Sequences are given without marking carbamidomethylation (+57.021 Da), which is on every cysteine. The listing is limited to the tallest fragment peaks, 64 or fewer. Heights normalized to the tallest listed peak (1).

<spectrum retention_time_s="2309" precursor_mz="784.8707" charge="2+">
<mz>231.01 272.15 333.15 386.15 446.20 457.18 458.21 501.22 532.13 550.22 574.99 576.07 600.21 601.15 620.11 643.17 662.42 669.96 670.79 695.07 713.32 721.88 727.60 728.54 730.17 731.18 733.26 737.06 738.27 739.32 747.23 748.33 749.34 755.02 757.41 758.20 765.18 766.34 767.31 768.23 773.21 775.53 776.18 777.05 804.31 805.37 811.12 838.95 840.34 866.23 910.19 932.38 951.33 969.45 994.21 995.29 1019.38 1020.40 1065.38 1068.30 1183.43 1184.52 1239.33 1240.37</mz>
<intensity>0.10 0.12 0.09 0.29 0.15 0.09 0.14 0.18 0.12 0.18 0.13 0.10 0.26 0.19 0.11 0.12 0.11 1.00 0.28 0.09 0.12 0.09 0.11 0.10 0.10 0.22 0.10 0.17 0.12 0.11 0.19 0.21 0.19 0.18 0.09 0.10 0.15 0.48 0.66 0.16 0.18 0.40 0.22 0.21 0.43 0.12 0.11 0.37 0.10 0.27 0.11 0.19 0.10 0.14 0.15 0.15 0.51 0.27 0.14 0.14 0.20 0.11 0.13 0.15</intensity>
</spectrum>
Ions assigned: 272.15 y2, 386.15 y3, 501.22 y4, 600.21 y5, 804.31 y7, 932.38 y8, 1019.38 y9, 669.96 y12++, 231.01 b2, 550.22 b5, 765.18 b7, 969.45 b9, 1068.30 b10, 1183.43 b11, 532.13 b5-H2O, 951.33 b9-H2O, 747.23 y6 or b7-H2O, 775.53 precursor-H2O++, 805.37 y7 isotope, 1020.40 y9 isotope, 1184.52 b11 isotope
Call: TEVGYSQGFVDNPR
Assignment confidence: confident, 99%
PTMs: none
Elemental formula: C68H101N19O24
Theoretical neutral mass: 1567.7267 Da
Mass error: +0.1 ppm
Matched intensity: 42%
Backbone bonds with an ion: 8 of 13
Precursor neutral mass: 1567.727 Da
Residues whose order the peaks leave open: T1-E2, V3-Y5, G8-F9, P13-R14

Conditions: The digestion used trypsin. Method used for fragmentation: CID. Fragment m/z values are accurate only to about 0.5.